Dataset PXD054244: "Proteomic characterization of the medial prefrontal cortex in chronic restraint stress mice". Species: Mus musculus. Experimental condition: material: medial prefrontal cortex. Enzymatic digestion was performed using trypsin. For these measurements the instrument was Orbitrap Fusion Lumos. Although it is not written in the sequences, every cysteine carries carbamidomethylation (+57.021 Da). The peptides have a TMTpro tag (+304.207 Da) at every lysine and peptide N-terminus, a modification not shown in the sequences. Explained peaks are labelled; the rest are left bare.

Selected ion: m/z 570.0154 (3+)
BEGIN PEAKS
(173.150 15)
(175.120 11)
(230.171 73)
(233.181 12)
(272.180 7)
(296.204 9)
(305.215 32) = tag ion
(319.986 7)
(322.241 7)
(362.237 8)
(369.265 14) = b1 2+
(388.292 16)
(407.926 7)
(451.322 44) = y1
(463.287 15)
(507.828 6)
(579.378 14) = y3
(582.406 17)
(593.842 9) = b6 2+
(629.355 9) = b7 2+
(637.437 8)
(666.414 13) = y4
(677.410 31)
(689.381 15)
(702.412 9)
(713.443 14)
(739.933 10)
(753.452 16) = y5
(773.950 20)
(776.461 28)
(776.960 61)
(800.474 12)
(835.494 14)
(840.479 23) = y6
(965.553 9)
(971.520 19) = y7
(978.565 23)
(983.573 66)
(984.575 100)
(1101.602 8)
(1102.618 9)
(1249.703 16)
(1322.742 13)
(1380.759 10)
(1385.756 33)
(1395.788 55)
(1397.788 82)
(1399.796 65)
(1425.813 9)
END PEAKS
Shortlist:
1. KMSSSGAK (90%)
Modifications: only the fixed ones
Molecular formula: C55[13C]21H133N13[15N]6O21S
Mass error: +4.3 ppm
Bonds covered: 7 of 7
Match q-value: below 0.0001
Source protein: 2',3'-cyclic-nucleotide 3'-phosphodiesterase (Cnp, P16330)
Residues: 20-27
Neutral mass: 1707.024 Da